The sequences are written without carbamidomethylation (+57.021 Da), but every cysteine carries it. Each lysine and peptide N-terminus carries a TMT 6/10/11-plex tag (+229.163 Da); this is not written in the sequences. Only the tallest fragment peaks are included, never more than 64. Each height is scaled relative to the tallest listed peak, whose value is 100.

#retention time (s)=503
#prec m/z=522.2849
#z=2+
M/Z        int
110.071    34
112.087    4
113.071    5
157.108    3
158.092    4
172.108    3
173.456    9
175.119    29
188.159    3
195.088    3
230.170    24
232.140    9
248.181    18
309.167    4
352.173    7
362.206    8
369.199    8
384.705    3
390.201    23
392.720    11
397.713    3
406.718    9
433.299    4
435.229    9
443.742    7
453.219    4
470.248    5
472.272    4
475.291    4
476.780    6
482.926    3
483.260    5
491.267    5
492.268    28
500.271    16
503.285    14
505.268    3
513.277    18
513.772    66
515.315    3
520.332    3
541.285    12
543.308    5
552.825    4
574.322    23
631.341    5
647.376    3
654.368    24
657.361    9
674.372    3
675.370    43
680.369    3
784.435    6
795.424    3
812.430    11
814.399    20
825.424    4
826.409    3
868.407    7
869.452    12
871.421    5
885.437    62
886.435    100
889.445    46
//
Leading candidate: CLATHGR, high
Modified residues: only the fixed ones
Mass error: +0.7 ppm
Intensity explained: 51%
Cleavages seen: 6 of 6
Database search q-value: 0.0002
Source protein: Fatty acid synthase (FASN, P49327)
Residues: 1759-1765
Observed mass: 1042.555 Da
Ions assigned: 110.071 immonium H; 112.087 immonium R-NH3; 157.108 y1-H2O+; 158.092 y1-NH3+; 175.119 y1+; 195.088 HG internal; 230.170 whole tag; 232.140 y2+; 352.173 y3-NH3+; 362.206 a1+; 369.199 y3+; 390.201 b1+; 397.713 b5-H2O++; 406.718 b5++; 435.229 b6++; 453.219 y4-NH3+; 470.248 y4+; 475.291 a2+; 503.285 b2+; 513.277 prec-H2O++; 513.772 prec-NH3++; 541.285 y5+; 574.322 b3+; 647.376 a4+; 654.368 y6+; 657.361 b4-H2O+; 675.370 b4+; 784.435 a5+; 812.430 b5+; 869.452 b6+

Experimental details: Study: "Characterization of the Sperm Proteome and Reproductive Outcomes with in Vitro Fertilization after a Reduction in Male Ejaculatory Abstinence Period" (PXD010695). Origin (species): Homo sapiens. Recorded for this sample: material: sperm from semen; clinical group: normal. Digest: trypsin. Instrument: Orbitrap Fusion (fragmentation by HCD).